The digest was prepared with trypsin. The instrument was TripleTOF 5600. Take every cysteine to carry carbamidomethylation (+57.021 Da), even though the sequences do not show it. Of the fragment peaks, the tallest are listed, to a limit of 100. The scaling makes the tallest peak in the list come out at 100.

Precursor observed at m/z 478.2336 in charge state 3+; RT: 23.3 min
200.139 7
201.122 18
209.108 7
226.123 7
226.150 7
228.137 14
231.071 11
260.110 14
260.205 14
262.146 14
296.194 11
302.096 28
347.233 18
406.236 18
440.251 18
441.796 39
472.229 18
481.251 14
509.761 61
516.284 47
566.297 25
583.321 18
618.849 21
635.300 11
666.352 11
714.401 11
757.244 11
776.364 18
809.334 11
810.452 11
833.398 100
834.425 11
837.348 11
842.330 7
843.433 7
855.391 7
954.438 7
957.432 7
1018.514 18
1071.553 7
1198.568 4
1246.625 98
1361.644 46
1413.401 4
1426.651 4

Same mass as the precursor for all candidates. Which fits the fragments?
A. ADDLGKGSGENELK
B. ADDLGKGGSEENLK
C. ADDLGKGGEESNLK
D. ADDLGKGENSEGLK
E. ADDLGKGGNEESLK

E. Ion types: b and y; matched: 9 for A, 9 for B, 9 for C, 9 for D and 11 for E.

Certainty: confident, 99%
What each peak is:
internal SL 201.122
b3 302.096
y3 347.233
precursor-18^3 472.229
y9^2 481.251
y10^2 509.761
y11^2 566.297
y7 776.364
y8 833.398
b10 957.432
y10 1018.514
y12 1246.625
y13 1361.644